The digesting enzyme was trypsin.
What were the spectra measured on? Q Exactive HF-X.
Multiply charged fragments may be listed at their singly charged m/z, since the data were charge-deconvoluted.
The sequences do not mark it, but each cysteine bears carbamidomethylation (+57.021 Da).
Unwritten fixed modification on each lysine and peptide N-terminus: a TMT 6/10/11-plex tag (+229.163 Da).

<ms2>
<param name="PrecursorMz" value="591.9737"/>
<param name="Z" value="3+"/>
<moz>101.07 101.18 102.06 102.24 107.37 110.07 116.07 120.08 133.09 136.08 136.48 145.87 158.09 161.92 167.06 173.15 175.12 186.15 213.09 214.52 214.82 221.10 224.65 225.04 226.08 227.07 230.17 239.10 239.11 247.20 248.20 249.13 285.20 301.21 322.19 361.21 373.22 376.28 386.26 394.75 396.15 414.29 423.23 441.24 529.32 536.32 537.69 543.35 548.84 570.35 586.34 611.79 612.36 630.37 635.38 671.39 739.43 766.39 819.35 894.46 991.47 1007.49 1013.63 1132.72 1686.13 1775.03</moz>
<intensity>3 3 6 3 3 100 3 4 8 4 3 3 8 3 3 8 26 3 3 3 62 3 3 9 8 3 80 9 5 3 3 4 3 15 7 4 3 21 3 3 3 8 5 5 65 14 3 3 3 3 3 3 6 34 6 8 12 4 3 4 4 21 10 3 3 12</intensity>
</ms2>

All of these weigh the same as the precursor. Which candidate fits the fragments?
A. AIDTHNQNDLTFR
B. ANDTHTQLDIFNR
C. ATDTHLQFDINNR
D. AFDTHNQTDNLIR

Candidate A. Counting the matched b and y ions gives 10 for A, 2 for B, 2 for C and 3 for D.

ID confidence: 0.99
Interpreted peaks: 110.07: Imm-H, 230.17: intact tag, 529.32: b3, 630.37: b4, 175.12: y1, 1007.49: y8, 301.21: b1, 536.32: y4, 414.29: b2, 158.09: y1-17, 322.19: y2, 612.36: b4-18, 441.24: b6^2+, 239.11: int TH, 423.23: y3, 120.08: Imm-F, 249.13: int TF, 221.10: int TH-18